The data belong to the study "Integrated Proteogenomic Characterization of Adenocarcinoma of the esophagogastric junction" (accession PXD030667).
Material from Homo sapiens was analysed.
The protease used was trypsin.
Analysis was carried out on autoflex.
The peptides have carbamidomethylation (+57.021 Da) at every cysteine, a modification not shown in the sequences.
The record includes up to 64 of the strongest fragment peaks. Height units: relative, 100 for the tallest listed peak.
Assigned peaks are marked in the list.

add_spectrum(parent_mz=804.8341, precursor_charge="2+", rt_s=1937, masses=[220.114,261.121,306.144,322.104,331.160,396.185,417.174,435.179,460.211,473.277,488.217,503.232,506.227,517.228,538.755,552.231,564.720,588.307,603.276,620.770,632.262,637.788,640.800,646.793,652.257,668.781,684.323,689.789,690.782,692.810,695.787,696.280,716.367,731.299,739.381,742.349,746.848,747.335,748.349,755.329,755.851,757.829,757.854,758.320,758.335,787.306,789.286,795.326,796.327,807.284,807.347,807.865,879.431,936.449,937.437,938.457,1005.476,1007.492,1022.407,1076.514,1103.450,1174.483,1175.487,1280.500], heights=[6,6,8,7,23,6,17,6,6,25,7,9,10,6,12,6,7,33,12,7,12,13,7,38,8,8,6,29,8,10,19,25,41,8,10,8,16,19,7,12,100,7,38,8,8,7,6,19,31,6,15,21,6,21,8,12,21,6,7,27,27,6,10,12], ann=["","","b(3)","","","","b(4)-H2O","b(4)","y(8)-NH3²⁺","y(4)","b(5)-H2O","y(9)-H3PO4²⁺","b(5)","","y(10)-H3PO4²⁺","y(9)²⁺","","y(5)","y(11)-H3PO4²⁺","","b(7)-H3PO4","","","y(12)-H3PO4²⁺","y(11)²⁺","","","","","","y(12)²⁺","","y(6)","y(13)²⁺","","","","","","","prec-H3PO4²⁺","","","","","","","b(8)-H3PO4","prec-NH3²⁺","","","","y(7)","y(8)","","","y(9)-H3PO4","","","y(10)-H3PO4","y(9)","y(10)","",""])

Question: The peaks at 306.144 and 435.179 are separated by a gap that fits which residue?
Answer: A difference of 129.035 is observed; it matches glutamate (E), residue mass 129.043.

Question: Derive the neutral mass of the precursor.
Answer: 1607.654 Da, i.e. (m/z − 1.00728) × 2.

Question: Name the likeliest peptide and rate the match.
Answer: FASEAS[Phospho]GYQDNIAR [0.99]

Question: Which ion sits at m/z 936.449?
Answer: Identity of m/z 936.449: y(8) - the last 8 residues (GYQDNIAR), charge 1+.

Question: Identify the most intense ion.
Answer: The ion prec-H3PO4²⁺ gives the peak at m/z 755.851; it corresponds to the whole peptide after loss of phosphoric acid.

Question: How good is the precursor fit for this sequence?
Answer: That is an error of -5.0 ppm, since the calculated m/z is 804.8381.